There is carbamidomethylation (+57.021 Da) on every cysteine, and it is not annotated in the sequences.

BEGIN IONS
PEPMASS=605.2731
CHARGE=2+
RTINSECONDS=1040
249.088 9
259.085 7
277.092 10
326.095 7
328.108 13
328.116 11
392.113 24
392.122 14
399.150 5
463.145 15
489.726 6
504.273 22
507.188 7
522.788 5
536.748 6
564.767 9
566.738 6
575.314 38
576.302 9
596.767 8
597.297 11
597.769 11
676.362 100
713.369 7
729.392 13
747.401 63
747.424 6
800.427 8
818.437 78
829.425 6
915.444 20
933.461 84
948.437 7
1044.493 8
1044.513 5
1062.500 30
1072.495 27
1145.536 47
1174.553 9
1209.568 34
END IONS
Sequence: M[+15.9949]EDAATAEISR 0.99
Modified residues: oxidation on M1; Calculated monoisotopic mass: 1208.5343 Da; Bond coverage: 7 of 10; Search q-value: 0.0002; Organism: Escherichia coli; Measured neutral mass: 1208.532 Da; Specificity: one end was not made by the enzyme; Order taken from the database: E8-R11
Ions assigned:
- 249.088: a2
- 328.116: b3-CH4SO
- 392.113: b3
- 399.150: b4-CH4SO
- 463.145: b4
- 504.273: y4
- 575.314: y5
- 596.767: prec-NH3 2+
- 676.362: y6
- 729.392: y7-H2O
- 747.401: y7
- 800.427: y8-H2O
- 818.437: y8
- 915.444: y9-H2O
- 933.461: y9
- 1044.493: y10-H2O
- 1062.500: y10

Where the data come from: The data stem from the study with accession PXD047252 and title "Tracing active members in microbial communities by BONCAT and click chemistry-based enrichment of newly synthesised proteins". Species listed for the study: Saccharomyces cerevisiae and Escherichia coli str. K-12 substr. W3110. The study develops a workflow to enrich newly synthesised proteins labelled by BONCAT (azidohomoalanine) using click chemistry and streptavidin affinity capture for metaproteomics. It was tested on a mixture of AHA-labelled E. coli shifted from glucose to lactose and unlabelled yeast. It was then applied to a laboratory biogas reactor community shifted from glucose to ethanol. Recorded for this sample: extract: newly synthesised protein eluate (amino acid-blocked streptavidin beads). Proteins were proteolysed with trypsin. The measurements were made on Bruker Daltonics timsTOF series.